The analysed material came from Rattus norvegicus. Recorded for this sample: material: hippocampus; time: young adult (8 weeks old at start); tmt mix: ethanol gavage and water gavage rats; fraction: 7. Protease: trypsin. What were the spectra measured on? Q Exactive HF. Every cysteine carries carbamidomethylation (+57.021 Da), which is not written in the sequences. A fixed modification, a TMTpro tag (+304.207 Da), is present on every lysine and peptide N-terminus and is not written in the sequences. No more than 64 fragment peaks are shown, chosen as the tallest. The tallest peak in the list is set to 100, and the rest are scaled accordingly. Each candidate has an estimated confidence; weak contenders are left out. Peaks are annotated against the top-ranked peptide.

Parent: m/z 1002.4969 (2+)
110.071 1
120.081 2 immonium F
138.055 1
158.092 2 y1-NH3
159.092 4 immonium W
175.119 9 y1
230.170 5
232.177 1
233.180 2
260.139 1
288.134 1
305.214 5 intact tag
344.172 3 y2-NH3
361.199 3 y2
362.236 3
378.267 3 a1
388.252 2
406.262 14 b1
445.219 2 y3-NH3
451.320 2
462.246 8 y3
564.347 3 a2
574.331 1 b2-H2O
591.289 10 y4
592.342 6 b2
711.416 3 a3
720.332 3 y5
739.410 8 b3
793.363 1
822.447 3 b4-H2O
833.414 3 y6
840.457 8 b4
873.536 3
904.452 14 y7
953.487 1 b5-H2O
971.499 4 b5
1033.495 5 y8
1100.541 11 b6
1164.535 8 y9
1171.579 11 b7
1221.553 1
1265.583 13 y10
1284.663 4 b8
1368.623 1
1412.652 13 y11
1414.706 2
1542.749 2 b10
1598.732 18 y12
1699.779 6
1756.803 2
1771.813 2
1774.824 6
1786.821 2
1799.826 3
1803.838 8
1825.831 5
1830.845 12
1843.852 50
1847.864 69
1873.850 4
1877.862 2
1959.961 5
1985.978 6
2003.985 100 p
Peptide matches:
#1 TWFTMEALEETWR | 0.99
Elemental formula: C86[13C]7H135N19[15N]2O26S
Theoretical neutral mass: 2002.9783 Da
Backbone bonds with an ion: 12 of 12
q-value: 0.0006
Peptide ends: one end was not made by the enzyme
Order taken from the database: none